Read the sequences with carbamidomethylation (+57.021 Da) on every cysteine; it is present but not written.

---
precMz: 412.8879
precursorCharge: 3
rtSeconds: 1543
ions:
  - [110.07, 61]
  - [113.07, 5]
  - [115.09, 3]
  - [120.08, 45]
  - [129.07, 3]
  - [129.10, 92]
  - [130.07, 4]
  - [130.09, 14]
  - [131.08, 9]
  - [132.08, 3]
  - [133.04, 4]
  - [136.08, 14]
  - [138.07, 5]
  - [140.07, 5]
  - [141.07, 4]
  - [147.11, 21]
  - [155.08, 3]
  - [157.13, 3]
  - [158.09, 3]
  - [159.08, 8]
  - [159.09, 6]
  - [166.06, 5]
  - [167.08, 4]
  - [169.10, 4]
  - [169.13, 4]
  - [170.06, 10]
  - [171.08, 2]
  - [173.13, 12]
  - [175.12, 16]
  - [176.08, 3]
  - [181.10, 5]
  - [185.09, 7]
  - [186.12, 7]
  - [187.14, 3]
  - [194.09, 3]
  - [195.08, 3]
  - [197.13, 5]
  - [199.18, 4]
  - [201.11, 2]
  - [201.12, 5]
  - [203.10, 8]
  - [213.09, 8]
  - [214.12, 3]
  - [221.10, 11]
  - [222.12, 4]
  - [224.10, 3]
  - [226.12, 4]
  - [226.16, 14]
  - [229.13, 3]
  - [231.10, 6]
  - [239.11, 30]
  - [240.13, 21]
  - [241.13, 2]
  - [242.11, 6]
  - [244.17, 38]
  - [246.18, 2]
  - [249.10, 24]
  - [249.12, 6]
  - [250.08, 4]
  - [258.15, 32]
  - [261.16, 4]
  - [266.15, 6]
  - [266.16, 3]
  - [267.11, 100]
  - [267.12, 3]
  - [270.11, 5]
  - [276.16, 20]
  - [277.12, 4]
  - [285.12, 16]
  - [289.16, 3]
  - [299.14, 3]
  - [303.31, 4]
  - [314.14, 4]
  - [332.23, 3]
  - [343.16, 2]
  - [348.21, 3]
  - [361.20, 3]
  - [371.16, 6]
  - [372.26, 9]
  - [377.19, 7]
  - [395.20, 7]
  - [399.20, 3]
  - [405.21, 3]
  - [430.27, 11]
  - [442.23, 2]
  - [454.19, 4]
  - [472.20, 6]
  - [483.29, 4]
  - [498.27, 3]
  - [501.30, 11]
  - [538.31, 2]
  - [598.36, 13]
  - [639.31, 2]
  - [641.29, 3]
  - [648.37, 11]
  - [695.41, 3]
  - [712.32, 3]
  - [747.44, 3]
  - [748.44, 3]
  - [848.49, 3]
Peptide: TGTETVFEKPK, probability 99%
Explained intensity: 32%
Bonds covered: 8 of 10
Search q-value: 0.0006
Source protein: Musculoskeletal embryonic nuclear protein 1 (Mustn1, Q99JI1)
Organism: Mus musculus
Measured neutral mass: 1235.642 Da
Order not fixed by the main ion series: T1-G2, T3-E4
What each peak is:
129.10  y1-H2O
120.08  imm. F
244.17  y2
147.11  y1
130.09  y1-NH3
226.16  y2-H2O
501.30  y4
648.37  y5
372.26  y3
131.08  a2
159.08  b2
472.20  b5-H2O
371.16  b4-H2O
242.11  b3-H2O
141.07  b2-H2O
483.29  y4-H2O
848.49  y7
747.44  y6
405.21  internal-FEK

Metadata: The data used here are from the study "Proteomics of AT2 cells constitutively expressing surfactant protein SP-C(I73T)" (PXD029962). The material is from Mus musculus. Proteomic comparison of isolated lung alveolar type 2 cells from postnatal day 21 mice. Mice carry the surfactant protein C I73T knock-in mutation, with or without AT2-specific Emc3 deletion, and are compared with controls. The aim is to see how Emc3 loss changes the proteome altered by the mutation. Sample conditions: strain: C57BL/6J; material: isolated lung alveolar type 2 cells; genotype: Sftpc I73T knock-in (I73T/CreERT). Proteolysis: trypsin. Acquired on Q Exactive HF with HCD.